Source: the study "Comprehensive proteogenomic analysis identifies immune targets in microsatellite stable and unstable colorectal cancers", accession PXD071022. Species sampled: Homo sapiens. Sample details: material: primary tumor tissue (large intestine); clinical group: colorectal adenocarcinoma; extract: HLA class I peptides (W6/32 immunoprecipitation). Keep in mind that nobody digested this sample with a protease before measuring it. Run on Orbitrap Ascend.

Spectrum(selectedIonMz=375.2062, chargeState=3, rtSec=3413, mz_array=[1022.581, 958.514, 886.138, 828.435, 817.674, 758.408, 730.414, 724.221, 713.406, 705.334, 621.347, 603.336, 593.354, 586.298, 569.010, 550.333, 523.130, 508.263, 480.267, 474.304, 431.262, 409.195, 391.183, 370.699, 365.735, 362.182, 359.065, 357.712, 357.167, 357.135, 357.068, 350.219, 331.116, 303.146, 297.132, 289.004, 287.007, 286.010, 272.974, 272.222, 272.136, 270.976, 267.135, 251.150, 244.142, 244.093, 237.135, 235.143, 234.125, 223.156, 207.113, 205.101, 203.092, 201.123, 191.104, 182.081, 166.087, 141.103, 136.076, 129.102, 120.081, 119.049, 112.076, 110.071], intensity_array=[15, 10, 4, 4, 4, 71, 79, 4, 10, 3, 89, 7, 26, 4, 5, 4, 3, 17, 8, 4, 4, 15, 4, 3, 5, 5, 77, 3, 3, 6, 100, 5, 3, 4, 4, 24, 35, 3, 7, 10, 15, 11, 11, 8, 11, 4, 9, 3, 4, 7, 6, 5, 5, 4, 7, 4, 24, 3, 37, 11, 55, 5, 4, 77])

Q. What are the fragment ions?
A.
Imm-H: 110.071
Imm-F: 120.081
y(1): 166.087
internal VT: 201.123
b(3)++: 205.101
internal LH-CO: 223.156
internal HV: 237.135
a(2): 244.142
internal LH: 251.150
y(2): 267.135
b(2): 272.136
internal HVL: 350.219
b(6)-H2O++: 370.699
b(3)-H2O: 391.183
b(3): 409.195
a(4): 480.267
b(4): 508.263
a(5): 593.354
b(5)-H2O: 603.336
b(5): 621.347
a(6): 730.414
b(6): 758.408
b(8): 958.514

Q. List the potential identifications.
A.
* RDHVLHVTF (99%)